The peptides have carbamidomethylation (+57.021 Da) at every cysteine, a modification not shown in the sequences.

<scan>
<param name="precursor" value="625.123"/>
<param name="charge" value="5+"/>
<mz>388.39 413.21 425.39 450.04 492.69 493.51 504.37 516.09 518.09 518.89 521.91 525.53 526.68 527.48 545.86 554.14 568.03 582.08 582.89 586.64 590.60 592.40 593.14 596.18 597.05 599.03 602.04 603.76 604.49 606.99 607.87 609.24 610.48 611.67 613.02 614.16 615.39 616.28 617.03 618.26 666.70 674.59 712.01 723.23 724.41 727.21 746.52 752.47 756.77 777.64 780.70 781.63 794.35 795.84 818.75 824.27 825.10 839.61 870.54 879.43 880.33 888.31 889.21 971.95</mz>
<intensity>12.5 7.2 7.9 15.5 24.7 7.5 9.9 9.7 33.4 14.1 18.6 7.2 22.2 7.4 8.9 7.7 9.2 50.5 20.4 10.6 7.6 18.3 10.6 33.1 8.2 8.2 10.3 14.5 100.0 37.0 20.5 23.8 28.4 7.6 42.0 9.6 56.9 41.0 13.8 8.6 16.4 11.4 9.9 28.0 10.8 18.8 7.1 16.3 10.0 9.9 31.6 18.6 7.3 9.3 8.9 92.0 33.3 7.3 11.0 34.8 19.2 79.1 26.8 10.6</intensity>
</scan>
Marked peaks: 425.39: b7^2+, 518.09: b10^2+, 582.08: b11^2+, 610.48: b12^2+, 674.59: b13^2+, 780.70: y13^2+, 824.27: y14^2+, 839.61: b16^2+, 888.31: y15^2+
Candidates:
#1 IM(+15.99)IHQPLGGAQGQQSDIEIQANEILHHK: 0.90
Mods: oxidation on M2 | Chemical formula: C134H217N41O43S | Calculated monoisotopic mass: 3120.5775 Da | Share of listed intensity explained: 26% | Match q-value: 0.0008 | Taxon: Selaginella moellendorffii | Precursor neutral mass: 3120.579 Da | Order not fixed by the main ion series: I1-L7, G8-A10, I17-K28

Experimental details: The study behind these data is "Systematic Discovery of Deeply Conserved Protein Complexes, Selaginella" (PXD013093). Source species: Selaginella moellendorffii. Experimental condition: run type: fraction series; material: green tissue; extract: native protein extract, size exclusion chromatography; fraction: SEC fraction 30. Cleaved with trypsin. Measured on Orbitrap Fusion Lumos. The fragment scans are low resolution (about ±0.5 m/z).